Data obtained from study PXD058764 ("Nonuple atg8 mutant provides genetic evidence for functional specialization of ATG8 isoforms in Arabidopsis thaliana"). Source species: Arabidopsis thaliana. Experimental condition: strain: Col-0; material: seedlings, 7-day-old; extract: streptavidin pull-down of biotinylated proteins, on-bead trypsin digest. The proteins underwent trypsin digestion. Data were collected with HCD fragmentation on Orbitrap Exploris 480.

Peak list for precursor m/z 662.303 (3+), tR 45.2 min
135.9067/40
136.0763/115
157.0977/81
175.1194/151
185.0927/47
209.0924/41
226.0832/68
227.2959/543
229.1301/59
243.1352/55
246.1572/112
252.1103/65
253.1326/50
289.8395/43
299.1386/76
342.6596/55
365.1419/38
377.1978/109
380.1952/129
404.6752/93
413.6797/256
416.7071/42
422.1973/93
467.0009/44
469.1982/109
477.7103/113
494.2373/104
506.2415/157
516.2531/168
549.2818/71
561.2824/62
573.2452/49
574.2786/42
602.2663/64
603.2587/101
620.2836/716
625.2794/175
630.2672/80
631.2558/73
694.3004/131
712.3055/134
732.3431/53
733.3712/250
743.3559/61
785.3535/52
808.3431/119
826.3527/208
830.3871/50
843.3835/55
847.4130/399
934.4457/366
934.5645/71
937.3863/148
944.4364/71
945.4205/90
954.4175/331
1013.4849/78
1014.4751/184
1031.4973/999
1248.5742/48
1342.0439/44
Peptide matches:
#1 LEHNMSNQPSNINEMAR - 0.99
Modified residues: none; Calculated monoisotopic mass: 1983.8891 Da; Explained intensity: 74%; Bond coverage: 15 of 16; Precursor neutral mass: 1983.887 Da; Residues whose order the peaks leave open: L1-E2
What each peak is:
135.9067/40 n/a
136.0763/115 n/a
157.0977/81 PS-CO internal
175.1194/151 y1
185.0927/47 PS internal
209.0924/41 n/a
226.0832/68 n/a
227.2959/543 n/a
229.1301/59 y2-NH3
243.1352/55 b2
246.1572/112 y2
252.1103/65 HN internal
253.1326/50 n/a
289.8395/43 n/a
299.1386/76 PSN internal
342.6596/55 n/a
365.1419/38 n/a
377.1978/109 y3
380.1952/129 b3
404.6752/93 b7-H2O++
413.6797/256 b7++
416.7071/42 n/a
422.1973/93 n/a
467.0009/44 n/a
469.1982/109 b8-NH3++
477.7103/113 b8++
494.2373/104 b4
506.2415/157 y4
516.2531/168 y9++
549.2818/71 n/a
561.2824/62 n/a
573.2452/49 n/a
574.2786/42 n/a
602.2663/64 n/a
603.2587/101 y5-NH3
620.2836/716 y5
625.2794/175 b5
630.2672/80 n/a
631.2558/73 n/a
694.3004/131 b6-H2O
712.3055/134 b6
732.3431/53 n/a
733.3712/250 y6
743.3559/61 n/a
785.3535/52 n/a
808.3431/119 b7-H2O
826.3527/208 b7
830.3871/50 y7-NH3
843.3835/55 n/a
847.4130/399 y7
934.4457/366 y8
934.5645/71 n/a
937.3863/148 b8-NH3
944.4364/71 n/a
945.4205/90 n/a
954.4175/331 b8
1013.4849/78 y9-H2O
1014.4751/184 y9-NH3
1031.4973/999 y9
1248.5742/48 n/a
1342.0439/44 n/a